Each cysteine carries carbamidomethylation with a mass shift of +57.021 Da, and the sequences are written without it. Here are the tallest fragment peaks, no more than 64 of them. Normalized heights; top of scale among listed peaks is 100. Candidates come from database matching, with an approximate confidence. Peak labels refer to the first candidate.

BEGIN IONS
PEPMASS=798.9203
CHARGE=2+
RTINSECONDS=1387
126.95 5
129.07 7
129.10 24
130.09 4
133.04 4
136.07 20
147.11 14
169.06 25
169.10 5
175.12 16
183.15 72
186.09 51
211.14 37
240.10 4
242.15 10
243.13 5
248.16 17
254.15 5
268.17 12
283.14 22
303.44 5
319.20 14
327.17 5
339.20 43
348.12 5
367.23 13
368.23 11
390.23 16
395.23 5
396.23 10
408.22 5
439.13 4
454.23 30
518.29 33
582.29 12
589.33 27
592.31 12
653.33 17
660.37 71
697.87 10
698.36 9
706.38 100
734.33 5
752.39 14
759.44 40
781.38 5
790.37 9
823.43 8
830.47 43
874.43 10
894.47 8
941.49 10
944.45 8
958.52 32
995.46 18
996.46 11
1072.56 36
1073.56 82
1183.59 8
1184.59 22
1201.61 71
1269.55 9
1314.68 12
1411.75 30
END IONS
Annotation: 129.07 [int(AG)]; 129.10 [y1-H2O]; 130.09 [y1-NH3]; 147.11 [y1]; 169.06 [b2-NH3]; 183.15 [int(PI-CO)]; 186.09 [b2]; 211.14 [int(PI)]; 242.15 [int(IQ)]; 248.16 [y2]; 283.14 [b3]; 319.20 [y3]; 339.20 [int(QPI)]; 368.23 [a4]; 390.23 [y4]; 396.23 [b4]; 454.23 [int(PIQD)]; 518.29 [y6]; 582.29 [int(PIQDQ)]; 589.33 [y7]; 592.31 [y13-H2O++]; 653.33 [int(PIQDQA)]; 660.37 [y8]; 697.87 [y15-NH3++]; 706.38 [y15++]; 759.44 [y9]; 830.47 [y10]; 941.49 [y11-NH3]; 958.52 [y11]; 1073.56 [y12]; 1184.59 [y13-NH3]; 1201.61 [y13]; 1411.75 [y15]
Possible identities:
* GQPIQDQAVAAGAAATK | almost certain
Mods: none
Explained intensity: 78%
Bonds covered: 14 of 16
Stretches of unproven order: G1-Q2, G12-A13

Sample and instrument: Cleaved with trypsin. Frag. method: HCD.